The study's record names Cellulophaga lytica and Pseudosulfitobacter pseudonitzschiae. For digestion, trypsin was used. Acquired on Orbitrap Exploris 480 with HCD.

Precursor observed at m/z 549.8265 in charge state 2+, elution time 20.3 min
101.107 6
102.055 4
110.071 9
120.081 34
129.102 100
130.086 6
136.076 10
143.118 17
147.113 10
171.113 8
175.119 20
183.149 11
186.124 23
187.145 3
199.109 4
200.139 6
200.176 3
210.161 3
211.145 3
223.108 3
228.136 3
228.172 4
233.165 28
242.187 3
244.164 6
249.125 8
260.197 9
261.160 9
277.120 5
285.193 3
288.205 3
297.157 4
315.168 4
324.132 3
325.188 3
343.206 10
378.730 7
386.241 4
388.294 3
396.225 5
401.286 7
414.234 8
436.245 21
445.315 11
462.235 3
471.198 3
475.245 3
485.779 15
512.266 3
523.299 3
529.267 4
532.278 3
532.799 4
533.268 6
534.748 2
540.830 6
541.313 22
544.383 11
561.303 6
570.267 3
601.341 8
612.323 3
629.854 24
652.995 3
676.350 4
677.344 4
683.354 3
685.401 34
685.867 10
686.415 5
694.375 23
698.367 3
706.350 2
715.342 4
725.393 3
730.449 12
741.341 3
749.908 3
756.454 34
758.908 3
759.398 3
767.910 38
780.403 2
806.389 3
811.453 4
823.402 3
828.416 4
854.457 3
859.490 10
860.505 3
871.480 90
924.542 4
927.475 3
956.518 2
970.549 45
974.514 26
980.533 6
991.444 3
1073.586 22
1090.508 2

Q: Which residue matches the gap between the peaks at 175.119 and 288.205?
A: The gap is 113.086, which matches leucine or isoleucine (L/I), residue mass 113.084.

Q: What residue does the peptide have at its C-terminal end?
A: Arginine [R].

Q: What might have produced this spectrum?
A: KVDAHFILR
Probability: 99%

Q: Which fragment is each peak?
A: 871.48 = y7+ | 970.55 = y8+ | 685.40 = y5+ | 756.45 = y6+ | 120.08 = immonium F | 541.31 = prec-NH3++ | 436.25 = y7++ | 175.12 = y1+ | 485.78 = y8++ | 343.21 = y5++ | 110.07 = immonium H | 414.23 = b4+ | 378.73 = y6++ | 401.29 = y3+ | 101.11 = a1+ | 396.23 = b4-H2O+ | 228.17 = b2+ | 811.45 = b7+ | 386.24 = a4+ | 199.11 = b4-NH3++ | 924.54 = b8+ | 324.13 = internal-DAH | 200.18 = a2+ | 288.21 = y2+ | 698.37 = b6+ | 325.19 = b3-H2O+ | 854.46 = y7-NH3+ | 210.16 = b2-H2O+ | 471.20 = internal-DAHF | 211.15 = b2-NH3+

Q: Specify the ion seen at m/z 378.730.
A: m/z 378.730: y6++, the last 6 residues (AHFILR), charge 2+.